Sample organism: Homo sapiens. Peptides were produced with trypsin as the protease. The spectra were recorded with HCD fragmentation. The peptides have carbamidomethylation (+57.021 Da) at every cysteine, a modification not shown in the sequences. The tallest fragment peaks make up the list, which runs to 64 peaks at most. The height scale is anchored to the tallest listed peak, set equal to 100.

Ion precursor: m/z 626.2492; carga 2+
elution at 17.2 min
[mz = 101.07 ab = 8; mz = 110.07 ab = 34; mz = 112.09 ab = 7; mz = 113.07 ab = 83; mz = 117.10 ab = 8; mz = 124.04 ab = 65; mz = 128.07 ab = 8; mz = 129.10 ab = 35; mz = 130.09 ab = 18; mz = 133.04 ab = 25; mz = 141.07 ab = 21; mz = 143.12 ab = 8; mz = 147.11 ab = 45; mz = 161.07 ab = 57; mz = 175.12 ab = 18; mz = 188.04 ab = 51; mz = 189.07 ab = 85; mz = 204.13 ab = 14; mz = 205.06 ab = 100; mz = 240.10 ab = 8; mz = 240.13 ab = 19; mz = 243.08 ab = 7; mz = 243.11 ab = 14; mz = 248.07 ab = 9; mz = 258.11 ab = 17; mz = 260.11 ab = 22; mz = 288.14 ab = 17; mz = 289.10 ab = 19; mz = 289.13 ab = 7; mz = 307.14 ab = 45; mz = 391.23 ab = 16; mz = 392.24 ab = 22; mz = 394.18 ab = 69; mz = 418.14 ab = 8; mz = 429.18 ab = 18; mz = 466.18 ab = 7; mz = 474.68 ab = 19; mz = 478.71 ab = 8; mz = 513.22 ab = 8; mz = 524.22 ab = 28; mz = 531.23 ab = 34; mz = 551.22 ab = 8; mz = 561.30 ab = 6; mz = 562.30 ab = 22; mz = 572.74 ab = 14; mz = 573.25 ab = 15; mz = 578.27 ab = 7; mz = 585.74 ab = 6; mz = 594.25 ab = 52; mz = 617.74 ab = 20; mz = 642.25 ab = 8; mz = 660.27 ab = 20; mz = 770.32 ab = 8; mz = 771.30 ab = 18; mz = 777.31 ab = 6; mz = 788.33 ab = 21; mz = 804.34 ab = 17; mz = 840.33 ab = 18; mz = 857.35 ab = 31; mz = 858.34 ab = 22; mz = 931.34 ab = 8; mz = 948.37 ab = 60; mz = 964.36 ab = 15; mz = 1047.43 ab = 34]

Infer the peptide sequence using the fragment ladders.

Precursor record: m/z 626.2492 | charge 2+ | neutral mass 1250.484 Da.

y-ion series, C-terminus onward, starting at 19.018 (water plus a proton):
y1 147.11: +128.09 = K
y2 307.14: +160.03 = C(+57.02)
y3 394.18: +87.04 = S
y4 531.23: +137.05 = H
y5 660.27: +129.04 = E
y6 788.33: +128.06 = Q
y7 948.37: +160.04 = C(+57.02)
y8 1047.43: +99.06 = V
Step from the last y ion to MH+: 204.06 = perhaps G + M(+15.99) (order unknown)

Combined: [gap 204.06]VCQEHSCK. These steps give only the mass of each gap.

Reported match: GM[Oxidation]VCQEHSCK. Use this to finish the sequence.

Gap 204.06 -> GM[Oxidation] (204.057)
The peptide's calculated mass is 1250.484 Da.

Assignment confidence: almost certain
What each peak is: 147.11 is y1, 307.14 is y2, 394.18 is y3, 531.23 is y4, 660.27 is y5, 788.33 is y6, 948.37 is y7, 474.68 is y7 2+, 1047.43 is y8, 524.22 is y8 2+, 205.06 is b2, 129.10 is y1-H2O, 130.09 is y1-NH3, 289.13 is y2-H2O, 513.22 is y4-H2O, 770.32 is y6-H2O, 771.30 is y6-NH3, 931.34 is y7-NH3, 466.18 is y7-NH3 2+, 141.07 is b2-CH4SO, 240.13 is b3-CH4SO, 840.33 is b7-H2O, 594.25 is parent-CH4SO 2+, 617.74 is parent-NH3 2+, 240.10 is internal QE-H2O, 248.07 is internal SC, 258.11 is internal QE, 260.11 is internal VC, 289.10 is internal CQ, 418.14 is internal CQE, 101.07 is Q immonium, 110.07 is H immonium, 133.04 is C(cam) immonium